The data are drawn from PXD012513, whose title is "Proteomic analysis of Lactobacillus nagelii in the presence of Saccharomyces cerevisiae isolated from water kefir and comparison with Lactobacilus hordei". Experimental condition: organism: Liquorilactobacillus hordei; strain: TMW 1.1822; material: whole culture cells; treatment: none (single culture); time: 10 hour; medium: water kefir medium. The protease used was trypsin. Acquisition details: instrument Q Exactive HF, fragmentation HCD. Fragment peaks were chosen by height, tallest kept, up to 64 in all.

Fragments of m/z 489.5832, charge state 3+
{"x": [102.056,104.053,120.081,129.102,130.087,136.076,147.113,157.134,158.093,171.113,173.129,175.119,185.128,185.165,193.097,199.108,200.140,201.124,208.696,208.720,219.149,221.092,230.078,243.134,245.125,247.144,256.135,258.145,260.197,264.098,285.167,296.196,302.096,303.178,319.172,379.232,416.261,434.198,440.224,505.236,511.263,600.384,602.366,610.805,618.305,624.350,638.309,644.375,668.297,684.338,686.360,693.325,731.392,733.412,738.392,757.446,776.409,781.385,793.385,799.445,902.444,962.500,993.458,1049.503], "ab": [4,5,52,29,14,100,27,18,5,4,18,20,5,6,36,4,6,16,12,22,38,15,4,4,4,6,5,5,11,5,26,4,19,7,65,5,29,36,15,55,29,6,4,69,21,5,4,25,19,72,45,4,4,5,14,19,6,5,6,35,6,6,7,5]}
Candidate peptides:
- VFARPDIYADGSR (0.99)
Chemical formula: C65H99N19O20 | Calculated monoisotopic mass: 1465.7314 Da | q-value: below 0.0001 | Protein's organism: Liquorilactobacillus hordei | Residues the ladder does not order: A3-R4, P5-D6, G11-S12
Assigned peaks: 120.081: imm. F | 136.076: imm. Y | 158.093: y_1-NH3 | 175.119: y_1 | 219.149: a_2 | 245.125: y_2-NH3 | 247.144: b_2 | 319.172: y_3 | 434.198: y_4 | 440.224: internal ARPD | 505.236: y_5 | 610.805: y_11++ | 638.309: b_12-NH3++ | 668.297: y_6 | 684.338: y_12++ | 686.360: b_6 | 781.385: y_7 | 799.445: b_7 | 962.500: b_8 | 993.458: y_9